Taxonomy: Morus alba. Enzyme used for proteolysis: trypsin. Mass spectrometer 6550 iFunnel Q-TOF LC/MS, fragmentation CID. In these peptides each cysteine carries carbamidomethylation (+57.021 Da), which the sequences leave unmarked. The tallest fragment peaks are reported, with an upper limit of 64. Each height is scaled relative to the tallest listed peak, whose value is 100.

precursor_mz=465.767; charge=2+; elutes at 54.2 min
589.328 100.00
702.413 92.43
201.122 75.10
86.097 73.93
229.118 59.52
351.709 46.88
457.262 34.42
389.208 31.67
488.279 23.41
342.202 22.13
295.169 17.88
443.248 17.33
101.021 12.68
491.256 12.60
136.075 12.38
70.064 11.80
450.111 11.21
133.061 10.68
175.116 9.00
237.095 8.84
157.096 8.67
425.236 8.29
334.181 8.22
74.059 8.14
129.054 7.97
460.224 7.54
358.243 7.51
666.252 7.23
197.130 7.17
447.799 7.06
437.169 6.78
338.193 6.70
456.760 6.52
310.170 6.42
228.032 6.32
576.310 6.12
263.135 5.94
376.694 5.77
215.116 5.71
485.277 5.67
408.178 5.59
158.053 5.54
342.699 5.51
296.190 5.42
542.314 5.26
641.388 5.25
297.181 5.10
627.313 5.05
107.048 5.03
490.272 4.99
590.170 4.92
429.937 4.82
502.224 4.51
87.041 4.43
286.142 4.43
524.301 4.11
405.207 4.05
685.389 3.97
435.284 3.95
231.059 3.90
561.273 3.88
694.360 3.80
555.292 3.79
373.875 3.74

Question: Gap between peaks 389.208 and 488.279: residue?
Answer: The distance between the peaks is 99.071, which fits the residue mass of valine (V), 99.068.

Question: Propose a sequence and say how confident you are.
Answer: DLLTVVDR (confident, 99%)

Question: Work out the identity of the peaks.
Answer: 175.116 (y1 +R), 389.208 (y3 +VD), 488.279 (y4 +V), 589.328 (y5 +T), 295.169 (y5 2+), 702.413 (y6 +L), 351.709 (y6 2+), 229.118 (b2 +DL), 342.202 (b3 +L), 443.248 (b4 +T), 542.314 (b5 +V), 641.388 (b6 +V), 685.389 (y6-NH3), 425.236 (b4-H2O), 524.301 (b5-H2O), 201.122 (a2), 456.760 (p-H2O 2+), 457.262 (p-NH3 2+), 74.059 (imm(T)), 86.097 (imm(L/I))